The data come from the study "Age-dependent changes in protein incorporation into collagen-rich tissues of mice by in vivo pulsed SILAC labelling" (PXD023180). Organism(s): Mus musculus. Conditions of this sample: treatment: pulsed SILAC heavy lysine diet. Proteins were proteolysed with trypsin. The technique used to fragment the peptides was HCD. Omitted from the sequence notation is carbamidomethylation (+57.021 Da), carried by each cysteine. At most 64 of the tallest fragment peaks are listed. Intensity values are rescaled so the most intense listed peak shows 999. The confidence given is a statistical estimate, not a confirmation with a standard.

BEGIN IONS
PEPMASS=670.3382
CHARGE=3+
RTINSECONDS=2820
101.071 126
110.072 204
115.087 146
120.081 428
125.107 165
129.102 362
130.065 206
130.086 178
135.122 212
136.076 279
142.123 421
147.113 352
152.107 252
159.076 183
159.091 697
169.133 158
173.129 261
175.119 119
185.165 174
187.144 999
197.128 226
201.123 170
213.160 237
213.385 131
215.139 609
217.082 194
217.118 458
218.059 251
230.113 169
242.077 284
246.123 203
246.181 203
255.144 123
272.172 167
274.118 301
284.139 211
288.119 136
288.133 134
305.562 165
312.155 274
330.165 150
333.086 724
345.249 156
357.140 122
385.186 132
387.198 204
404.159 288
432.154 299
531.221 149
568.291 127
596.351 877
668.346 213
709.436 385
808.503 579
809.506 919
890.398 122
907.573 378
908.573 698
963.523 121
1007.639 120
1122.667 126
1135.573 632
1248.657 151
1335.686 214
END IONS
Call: LTDASWSIGDDNFNKVVK (confidence 99%)
Elemental formula: C89H137N23O30; Precursor error: +1.3 ppm; Matched intensity: 35%; Backbone bonds with an ion: 9 of 17; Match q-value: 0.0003; Source protein: Collagen alpha-1(XII) chain (Col12a1, Q60847); Taxon: Mus musculus; Precursor neutral mass: 2007.993 Da; Termini: one end was not made by the enzyme
Identified fragments: y1 +K (147.113), y2 +V (246.181), y3 +V (345.249), y3++ (173.129), y8 (963.523), y10 +GD (1135.573), y10++ (568.291), y11 +I (1248.657), y12 +S (1335.686), y12++ (668.346), b2 +LT (215.139), b3 +D (330.165), y1-H2O (129.102), y1-NH3 (130.086), b2-H2O (197.128), b3-H2O (312.155), a2 (187.144), int. TDA (288.119), immonium F (120.081), immonium W (159.091)